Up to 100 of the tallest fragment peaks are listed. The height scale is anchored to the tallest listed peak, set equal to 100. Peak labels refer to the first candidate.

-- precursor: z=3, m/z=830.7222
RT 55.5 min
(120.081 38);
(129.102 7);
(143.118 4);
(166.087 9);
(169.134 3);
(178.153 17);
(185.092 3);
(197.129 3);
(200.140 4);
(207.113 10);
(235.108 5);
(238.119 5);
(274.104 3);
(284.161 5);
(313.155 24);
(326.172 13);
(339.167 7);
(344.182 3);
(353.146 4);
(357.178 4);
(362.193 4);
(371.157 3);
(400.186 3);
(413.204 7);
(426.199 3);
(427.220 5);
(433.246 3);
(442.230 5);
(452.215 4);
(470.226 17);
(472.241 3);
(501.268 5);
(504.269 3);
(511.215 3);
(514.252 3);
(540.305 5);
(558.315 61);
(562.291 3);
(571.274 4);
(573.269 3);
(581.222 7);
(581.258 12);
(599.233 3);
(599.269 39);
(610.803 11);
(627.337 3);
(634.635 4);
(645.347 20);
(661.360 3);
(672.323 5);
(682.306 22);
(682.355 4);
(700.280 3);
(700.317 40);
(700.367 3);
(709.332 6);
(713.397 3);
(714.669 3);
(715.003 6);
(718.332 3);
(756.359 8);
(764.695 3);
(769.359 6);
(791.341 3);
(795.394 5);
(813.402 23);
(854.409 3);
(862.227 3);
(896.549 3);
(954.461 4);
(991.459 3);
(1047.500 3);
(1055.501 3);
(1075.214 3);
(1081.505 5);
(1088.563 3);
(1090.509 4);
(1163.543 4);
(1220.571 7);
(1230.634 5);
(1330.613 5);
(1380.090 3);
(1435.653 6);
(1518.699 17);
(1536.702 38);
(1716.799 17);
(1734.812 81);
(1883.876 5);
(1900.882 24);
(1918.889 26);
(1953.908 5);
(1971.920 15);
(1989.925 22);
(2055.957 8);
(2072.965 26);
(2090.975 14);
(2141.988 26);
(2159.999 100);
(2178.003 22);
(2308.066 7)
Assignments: 120.081 -> imm. F, 166.087 -> y1, 185.092 -> internal PS, 207.113 -> internal SF-CO, 235.108 -> internal SF, 313.155 -> y2, 357.178 -> internal TPSA, 400.186 -> y3, 709.332 -> b13-H2O²⁺, 718.332 -> b13²⁺, 756.359 -> y7, 791.341 -> b7, 954.461 -> y9, 1055.501 -> y10, 1220.571 -> b11, 1435.653 -> b13, 1518.699 -> b14-H2O, 1536.702 -> b14, 1716.799 -> b16-H2O, 1734.812 -> b16, 1900.882 -> b18-H2O, 1918.889 -> b18, 1971.920 -> b19-H2O, 1989.925 -> b19, 2072.965 -> b20-H2O, 2090.975 -> b20, 2159.999 -> b21-H2O, 2178.003 -> b21, 2308.066 -> b22-NH3
Best hit: STEKESEKTAESQTPTPSATSFF
ID confidence: 0.90
Mods: none; Explained intensity: 50%; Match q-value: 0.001; Protein's organism: Homo sapiens; Measured neutral mass: 2489.145 Da; Order not fixed by the main ion series: S1-E7, K8-E11, S12-Q13, P15-T16, P17-S18

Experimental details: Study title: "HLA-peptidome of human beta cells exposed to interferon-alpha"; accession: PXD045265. The origin of the sample is Homo sapiens. Sample details: strain: ECN90 beta-cell line; material: pancreatic beta cells; treatment: interferon-alpha; fraction: odd HPLC fractions pool. No protease digestion was performed before the peptides were measured. MS used: Q Exactive HF.